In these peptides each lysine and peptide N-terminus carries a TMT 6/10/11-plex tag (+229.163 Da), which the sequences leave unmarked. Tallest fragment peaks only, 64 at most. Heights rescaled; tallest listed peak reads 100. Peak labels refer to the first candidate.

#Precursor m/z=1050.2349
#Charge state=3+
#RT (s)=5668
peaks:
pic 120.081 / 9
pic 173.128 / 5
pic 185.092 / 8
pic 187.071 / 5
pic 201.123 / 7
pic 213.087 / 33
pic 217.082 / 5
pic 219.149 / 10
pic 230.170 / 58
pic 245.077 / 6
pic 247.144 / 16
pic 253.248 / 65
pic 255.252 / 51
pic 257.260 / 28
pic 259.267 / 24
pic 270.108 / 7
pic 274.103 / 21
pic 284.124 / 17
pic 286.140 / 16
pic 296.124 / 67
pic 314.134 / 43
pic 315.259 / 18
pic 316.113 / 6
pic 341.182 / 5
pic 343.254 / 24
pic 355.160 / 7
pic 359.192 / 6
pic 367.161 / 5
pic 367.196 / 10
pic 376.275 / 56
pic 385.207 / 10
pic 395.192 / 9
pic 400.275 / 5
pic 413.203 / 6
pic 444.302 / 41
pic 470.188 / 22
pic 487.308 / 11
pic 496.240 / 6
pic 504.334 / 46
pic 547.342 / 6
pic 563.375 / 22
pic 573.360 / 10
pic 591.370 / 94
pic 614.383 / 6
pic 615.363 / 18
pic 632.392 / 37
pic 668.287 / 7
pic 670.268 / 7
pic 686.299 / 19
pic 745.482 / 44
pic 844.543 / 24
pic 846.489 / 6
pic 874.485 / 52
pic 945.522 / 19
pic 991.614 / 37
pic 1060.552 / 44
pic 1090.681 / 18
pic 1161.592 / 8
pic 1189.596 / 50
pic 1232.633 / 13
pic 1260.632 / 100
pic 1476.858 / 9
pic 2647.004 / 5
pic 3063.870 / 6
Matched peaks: 376.275 is y1 +K | 504.334 is y2 +Q | 632.392 is y3 +Q | 745.482 is y4 +L | 844.543 is y5 +V | 991.614 is y6 +F | 1090.681 is y7 +V | 1476.858 is y11 | 343.254 is b1 +I | 444.302 is b2 +T | 591.370 is b3 +F | 874.485 is b6 +PGE | 945.522 is b7 +A | 1060.552 is b8 +D | 1189.596 is b9 +E | 1260.632 is b10 +A | 487.308 is y2-NH3 | 614.383 is y3-H2O | 615.363 is y3-NH3 | 573.360 is b3-H2O | 315.259 is a1 | 563.375 is a3 | 846.489 is a6 | 1161.592 is a9 | 1232.633 is a10 | 173.128 is internal TV-CO | 185.092 is internal PD-CO | 187.071 is internal GE | 201.123 is internal TV | 213.087 is internal PD | 217.082 is internal DT | 219.149 is internal VF-CO | 245.077 is internal DE | 247.144 is internal VF | 274.103 is internal TGD | 284.124 is internal PGE | 286.140 is internal GDI | 296.124 is internal PDT-H2O | 314.134 is internal PDT | 316.113 is internal EAD | 355.160 is internal PGEA | 359.192 is internal TVTG | 385.207 is internal GDIV | 413.203 is internal PDTV | 470.188 is internal PGEAD | 120.081 is imm F | 230.170 is intact tag
Top hit: ITFPGEADEAPDTVTGDIVFVLQQK
Conf.: near certain, 99%
PTMs: only the fixed ones
Cleavages seen: 16 of 24
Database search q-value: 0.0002
Stretches of unproven order: P4-E6, P11-V14, T15-I18

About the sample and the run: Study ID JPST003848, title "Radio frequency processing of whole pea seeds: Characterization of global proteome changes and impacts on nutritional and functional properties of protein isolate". Sample organism: Lathyrus oleraceus subsp. oleraceus. Sample conditions: material: seed protein isolate. Cleavage enzyme: trypsin. Acquisition was done on Q Exactive.